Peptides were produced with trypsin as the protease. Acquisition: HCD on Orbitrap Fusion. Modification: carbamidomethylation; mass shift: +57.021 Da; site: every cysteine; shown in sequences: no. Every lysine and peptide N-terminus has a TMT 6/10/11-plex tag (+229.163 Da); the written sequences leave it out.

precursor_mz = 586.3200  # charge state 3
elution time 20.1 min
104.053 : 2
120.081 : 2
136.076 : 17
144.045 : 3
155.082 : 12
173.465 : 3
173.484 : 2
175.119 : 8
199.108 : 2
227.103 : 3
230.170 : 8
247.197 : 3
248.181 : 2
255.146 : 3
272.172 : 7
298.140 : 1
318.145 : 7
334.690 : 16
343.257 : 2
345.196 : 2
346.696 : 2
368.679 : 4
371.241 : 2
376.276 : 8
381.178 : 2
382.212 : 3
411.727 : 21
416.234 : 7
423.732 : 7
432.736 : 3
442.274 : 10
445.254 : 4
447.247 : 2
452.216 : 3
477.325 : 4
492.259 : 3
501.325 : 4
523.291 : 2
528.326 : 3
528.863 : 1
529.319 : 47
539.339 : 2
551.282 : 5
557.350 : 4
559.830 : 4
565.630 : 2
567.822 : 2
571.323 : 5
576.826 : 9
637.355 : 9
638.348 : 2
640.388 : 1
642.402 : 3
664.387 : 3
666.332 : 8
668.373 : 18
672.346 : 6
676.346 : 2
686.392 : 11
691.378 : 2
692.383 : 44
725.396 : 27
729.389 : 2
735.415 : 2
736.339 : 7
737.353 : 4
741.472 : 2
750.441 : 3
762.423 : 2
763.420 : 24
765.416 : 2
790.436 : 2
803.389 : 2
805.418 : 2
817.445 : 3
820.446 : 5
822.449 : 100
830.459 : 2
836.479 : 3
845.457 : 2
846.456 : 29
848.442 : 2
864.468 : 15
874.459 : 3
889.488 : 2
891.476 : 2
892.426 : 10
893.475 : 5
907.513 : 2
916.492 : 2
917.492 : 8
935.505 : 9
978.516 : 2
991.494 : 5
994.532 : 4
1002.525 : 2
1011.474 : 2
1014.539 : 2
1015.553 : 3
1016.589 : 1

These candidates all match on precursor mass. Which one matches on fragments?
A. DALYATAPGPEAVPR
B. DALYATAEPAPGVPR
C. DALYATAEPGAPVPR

Candidate A: DALYATAPGPEAVPR. Matched fragment ions of the b and y series: 19 for A, 15 for B and 16 for C.

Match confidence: 99%
Explained peaks:
mz,ion
822.449,y8
529.319,b3
692.383,b4
846.456,b6-H2O
725.396,y7
763.420,b5
411.727,y8^2
668.373,y6
136.076,immonium Y
334.690,y6^2
864.468,b6
155.082,internal-PG
442.274,y4
935.505,b7
230.170,cleaved tag
175.119,y1
917.492,b7-H2O
416.234,b2
272.172,y2
571.323,y5
551.282,internal-PGPEAV
994.532,y10
501.325,a3
452.216,internal-PGPEA
227.103,internal-PE
255.146,y2-NH3
664.387,a4
381.178,internal-PGPE
345.196,b1
805.418,y8-NH3
907.513,a7
447.247,y9^2
371.241,y3
199.108,internal-PE-CO
1014.539,b8-H2O
298.140,internal-PEA